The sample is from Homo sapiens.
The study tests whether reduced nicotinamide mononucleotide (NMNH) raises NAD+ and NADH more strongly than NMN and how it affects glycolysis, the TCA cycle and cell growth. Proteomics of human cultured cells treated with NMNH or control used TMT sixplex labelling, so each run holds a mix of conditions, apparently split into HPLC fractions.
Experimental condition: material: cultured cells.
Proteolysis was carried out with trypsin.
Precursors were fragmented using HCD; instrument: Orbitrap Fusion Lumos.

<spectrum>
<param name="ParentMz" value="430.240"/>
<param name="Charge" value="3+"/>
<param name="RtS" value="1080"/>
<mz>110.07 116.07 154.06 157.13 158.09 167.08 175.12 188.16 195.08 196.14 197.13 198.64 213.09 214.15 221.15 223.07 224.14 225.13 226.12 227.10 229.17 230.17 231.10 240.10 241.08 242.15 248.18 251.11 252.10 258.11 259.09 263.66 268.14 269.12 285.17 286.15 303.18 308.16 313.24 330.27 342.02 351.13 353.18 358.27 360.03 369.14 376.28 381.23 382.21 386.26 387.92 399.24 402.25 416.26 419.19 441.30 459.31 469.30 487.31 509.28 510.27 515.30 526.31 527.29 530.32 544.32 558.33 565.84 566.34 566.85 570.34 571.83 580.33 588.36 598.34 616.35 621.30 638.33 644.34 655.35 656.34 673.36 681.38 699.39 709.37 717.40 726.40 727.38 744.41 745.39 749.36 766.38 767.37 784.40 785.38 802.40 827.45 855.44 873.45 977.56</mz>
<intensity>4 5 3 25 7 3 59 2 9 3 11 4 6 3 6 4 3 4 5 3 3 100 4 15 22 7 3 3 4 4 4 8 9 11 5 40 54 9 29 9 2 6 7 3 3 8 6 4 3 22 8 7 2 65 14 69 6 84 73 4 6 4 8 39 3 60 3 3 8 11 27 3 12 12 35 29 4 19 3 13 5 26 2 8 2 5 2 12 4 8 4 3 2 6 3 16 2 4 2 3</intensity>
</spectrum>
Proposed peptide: EK[TMT6plex]EEQLQR
Assignment confidence: 99%
Other possibilities: none close
Modified residues: a TMT 6/10/11-plex tag on K2
Chemical formula: C51[13C]4H94N15[15N]O19
Theoretical neutral mass: 1287.6986 Da
Explained intensity: 65%
Bond coverage: 7 of 7
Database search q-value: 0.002
Species: Homo sapiens
Neutral mass: 1287.698 Da
Order taken from the database: none
Interpreted peaks:
* 158.09 = y1-NH3
* 175.12 = y1
* 214.15 = QL-CO internal
* 225.13 = y5+++
* 230.17 = cleaved tag
* 231.10 = EE-CO internal
* 240.10 = EQ-H2O internal
* 241.08 = EE-H2O internal
* 242.15 = QL internal
* 258.11 = EQ internal
* 259.09 = EE internal
* 268.14 = y6+++
* 285.17 = y2-H2O
* 286.15 = y2-NH3
* 303.18 = y2
* 399.24 = y3-NH3
* 416.26 = y3
* 459.31 = a2
* 469.30 = b2-H2O
* 487.31 = b2
* 526.31 = y4-H2O
* 527.29 = y4-NH3
* 544.32 = y4
* 571.83 = y7-NH3++
* 580.33 = y7++
* 588.36 = a3
* 598.34 = b3-H2O
* 616.35 = b3
* 655.35 = y5-H2O
* 673.36 = y5
* 717.40 = a4
* 727.38 = b4-H2O
* 744.41 = K[TMT6plex]EEQ internal
* 745.39 = b4
* 784.40 = y6-H2O
* 785.38 = y6-NH3
* 802.40 = y6
* 855.44 = b5-H2O
* 873.45 = b5